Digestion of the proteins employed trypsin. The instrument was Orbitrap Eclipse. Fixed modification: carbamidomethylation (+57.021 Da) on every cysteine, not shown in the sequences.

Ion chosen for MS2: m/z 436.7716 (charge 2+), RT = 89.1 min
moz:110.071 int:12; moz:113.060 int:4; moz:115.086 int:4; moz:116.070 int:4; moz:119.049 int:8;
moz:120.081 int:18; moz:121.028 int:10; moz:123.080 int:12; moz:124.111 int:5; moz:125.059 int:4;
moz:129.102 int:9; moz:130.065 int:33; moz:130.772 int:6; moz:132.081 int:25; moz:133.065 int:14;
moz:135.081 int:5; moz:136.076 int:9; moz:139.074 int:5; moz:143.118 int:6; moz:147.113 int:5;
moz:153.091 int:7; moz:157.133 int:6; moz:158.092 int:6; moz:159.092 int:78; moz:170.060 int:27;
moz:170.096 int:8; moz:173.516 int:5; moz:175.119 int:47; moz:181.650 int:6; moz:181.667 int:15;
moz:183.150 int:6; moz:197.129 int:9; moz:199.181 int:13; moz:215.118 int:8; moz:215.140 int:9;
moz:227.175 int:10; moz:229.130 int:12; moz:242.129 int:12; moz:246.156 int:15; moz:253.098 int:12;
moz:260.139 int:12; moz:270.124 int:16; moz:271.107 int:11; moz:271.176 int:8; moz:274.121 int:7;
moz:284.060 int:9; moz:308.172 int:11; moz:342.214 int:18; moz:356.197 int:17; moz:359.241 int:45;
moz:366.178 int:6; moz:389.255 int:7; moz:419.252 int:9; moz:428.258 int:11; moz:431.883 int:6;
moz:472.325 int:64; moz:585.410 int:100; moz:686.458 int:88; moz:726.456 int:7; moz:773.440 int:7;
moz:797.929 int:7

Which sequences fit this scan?
1. WTIILAR: high

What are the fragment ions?
| m/z | ion |
|---|---|
| 175.119 | y1 |
| 246.156 | y2 |
| 359.241 | y3 |
| 472.325 | y4 |
| 585.410 | y5 |
| 686.458 | y6 |
| 158.092 | y1-NH3 |
| 229.130 | y2-NH3 |
| 342.214 | y3-NH3 |
| 270.124 | b2-H2O |
| 260.139 | a2 |
| 428.258 | prec-NH3 2+ |
| 197.129 | TI-H2O internal |
| 199.181 | II-CO internal |
| 215.140 | TI internal |
| 227.175 | II internal |
| 159.092 | Imm-W |